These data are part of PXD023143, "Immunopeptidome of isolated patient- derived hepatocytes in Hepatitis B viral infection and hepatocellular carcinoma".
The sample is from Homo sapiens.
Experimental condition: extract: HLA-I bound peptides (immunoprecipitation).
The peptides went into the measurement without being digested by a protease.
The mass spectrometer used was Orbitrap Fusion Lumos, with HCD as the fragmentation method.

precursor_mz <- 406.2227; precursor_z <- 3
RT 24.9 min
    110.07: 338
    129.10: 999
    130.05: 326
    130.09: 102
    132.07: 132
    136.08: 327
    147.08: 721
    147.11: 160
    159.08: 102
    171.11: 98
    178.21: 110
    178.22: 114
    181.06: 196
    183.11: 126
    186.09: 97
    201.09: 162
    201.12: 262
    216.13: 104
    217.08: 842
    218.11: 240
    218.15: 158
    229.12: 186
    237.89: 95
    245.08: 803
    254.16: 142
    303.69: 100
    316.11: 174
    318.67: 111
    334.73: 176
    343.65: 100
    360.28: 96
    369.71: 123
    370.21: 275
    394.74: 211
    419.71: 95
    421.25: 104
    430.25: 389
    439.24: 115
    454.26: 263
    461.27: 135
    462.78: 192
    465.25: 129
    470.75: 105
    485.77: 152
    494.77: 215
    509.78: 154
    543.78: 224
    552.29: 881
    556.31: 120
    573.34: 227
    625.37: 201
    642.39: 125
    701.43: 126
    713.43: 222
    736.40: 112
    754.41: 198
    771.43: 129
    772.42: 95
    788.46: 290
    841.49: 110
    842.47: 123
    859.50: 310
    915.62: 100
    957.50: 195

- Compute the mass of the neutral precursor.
  Applying (m/z − 1.00728) × 3 yields 1215.646 Da.

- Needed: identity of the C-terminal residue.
  It is glutamine (Q).

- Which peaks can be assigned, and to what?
  y1	147.08
y2	218.11
y5	573.34
y6	701.43
y7	788.46
y7^2+	394.74
y8	859.50
y8^2+	430.25
y9^2+	494.77
y10^2+	552.29
b2	229.12
b7	772.42
y1-NH3	130.05
y2-NH3	201.09
y5-NH3	556.31
y7-NH3	771.43
y8-H2O	841.49
y8-NH3	842.47
y8-H2O^2+	421.25
y9-H2O^2+	485.77
y10-NH3^2+	543.78
b7-H2O	754.41
a2	201.12
int AS	159.08
int NA	186.09
int SK	216.13
int DE-CO	217.08
int DE	245.08
int DEA	316.11

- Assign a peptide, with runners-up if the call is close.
  IDEASKKLNAQ, 99%